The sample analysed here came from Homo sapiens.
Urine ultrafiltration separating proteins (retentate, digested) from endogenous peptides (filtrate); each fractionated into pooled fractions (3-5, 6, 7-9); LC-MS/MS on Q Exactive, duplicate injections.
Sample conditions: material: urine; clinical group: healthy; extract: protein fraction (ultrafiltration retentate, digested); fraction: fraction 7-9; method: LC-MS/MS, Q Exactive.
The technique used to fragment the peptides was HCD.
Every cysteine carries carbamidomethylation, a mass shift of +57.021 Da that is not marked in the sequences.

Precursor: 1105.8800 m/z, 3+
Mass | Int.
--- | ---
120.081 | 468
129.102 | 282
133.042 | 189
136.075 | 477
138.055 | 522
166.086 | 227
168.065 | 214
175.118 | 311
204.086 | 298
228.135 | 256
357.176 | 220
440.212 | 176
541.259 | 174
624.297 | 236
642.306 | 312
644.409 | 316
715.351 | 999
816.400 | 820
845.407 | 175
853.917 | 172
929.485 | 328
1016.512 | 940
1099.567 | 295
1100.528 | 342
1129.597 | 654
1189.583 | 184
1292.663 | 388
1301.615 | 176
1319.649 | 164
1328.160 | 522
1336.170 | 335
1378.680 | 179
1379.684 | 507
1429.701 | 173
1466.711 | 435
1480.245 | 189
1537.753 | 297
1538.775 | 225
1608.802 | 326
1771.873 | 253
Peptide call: [Acetyl]-GVEMTTPSKQSNNKYAASSYLSLTPEQWR
Assignment confidence: 90%
Could also be: n/a
Formula: C144H223N39O49S; Monoisotopic mass: 3314.5878 Da; Intensity explained: 57%; Backbone bonds with an ion: 14 of 28; Protein: Immunoglobulin lambda-like polypeptide 1 (IGLL1, P15814); Species: Homo sapiens; Precursor neutral mass: 3314.618 Da
Fragment annotation:
* 136.075 = imm. Y
* 175.118 = y1
* 715.351 = y5
* 816.400 = y6
* 845.407 = b15-H2O(2+)
* 929.485 = y7
* 1016.512 = y8
* 1129.597 = y9
* 1292.663 = y10
* 1319.649 = y23-NH3(2+)
* 1328.160 = y23(2+)
* 1378.680 = y24(2+)
* 1379.684 = y11
* 1466.711 = y12
* 1537.753 = y13
* 1608.802 = y14
* 1771.873 = y15